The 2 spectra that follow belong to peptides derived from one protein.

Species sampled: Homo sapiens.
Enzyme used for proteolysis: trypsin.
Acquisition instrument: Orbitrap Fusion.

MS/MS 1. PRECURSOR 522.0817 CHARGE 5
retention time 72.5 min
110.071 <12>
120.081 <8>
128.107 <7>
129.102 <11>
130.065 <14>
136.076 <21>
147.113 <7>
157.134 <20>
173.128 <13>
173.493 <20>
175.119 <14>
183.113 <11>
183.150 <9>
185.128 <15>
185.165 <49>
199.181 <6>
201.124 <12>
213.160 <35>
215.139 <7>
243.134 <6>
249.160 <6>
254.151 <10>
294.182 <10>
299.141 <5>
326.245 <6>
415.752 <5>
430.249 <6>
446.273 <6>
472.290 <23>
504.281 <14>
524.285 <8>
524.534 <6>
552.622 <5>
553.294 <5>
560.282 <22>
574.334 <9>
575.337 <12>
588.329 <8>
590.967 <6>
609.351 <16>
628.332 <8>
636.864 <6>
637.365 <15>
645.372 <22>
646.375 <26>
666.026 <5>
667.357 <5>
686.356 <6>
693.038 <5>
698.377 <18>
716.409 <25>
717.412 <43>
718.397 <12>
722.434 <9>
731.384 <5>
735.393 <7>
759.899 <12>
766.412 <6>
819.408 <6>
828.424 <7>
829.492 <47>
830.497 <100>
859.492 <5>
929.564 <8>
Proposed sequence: VTAIEPIINHGGASASTQHLHPSLR
Confidence: very strong, 99%
What each peak is:
110.071 imm. H
173.128 a2
175.119 y1
183.113 b2-18
201.124 b2
254.151 b3-18
430.249 y7^2
472.290 y4
552.622 y16^3
575.337 int. PIINH
609.351 y5
628.332 y18^3
666.026 y19^3
667.357 y12^2
698.377 y20^3
722.434 y6
731.384 y14^2
759.899 b16^2
819.408 y16-18^2
828.424 y16^2
859.492 y7
Likely interfering peptide: IVLAAQAISR (2+, m/z 521.32): b2 213.160, b3 326.245, y4 446.273, y5 574.334, y6 645.372, y7 716.409, y8 829.492

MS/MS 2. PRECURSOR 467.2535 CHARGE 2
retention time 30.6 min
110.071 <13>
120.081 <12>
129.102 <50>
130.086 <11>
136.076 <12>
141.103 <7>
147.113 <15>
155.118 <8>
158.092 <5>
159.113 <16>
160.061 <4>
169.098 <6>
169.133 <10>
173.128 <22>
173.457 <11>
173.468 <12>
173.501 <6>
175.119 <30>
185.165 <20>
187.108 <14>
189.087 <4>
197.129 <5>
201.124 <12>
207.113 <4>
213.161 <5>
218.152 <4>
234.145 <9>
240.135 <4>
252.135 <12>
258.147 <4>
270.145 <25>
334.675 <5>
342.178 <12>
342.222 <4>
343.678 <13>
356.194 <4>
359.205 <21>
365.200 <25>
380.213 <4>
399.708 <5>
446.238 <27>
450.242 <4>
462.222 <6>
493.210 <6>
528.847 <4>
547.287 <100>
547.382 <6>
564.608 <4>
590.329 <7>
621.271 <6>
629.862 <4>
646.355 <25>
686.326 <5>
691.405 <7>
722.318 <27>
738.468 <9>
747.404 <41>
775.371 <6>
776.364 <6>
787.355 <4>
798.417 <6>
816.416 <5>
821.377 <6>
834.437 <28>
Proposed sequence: VSTVTSPSR
Confidence: very strong, 99%
What each peak is:
158.092 y1-17
159.113 a2
169.098 b2-18
173.128 int. TV-28
175.119 y1
187.108 b2
189.087 int. ST
201.124 int. TV
270.145 b3-18
342.178 y3-17
359.205 y3
365.200 y7-18^2
446.238 y4
547.287 y5
646.355 y6
747.404 y7
834.437 y8

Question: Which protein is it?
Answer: Protein ELYS (AHCTF1, Q8WYP5).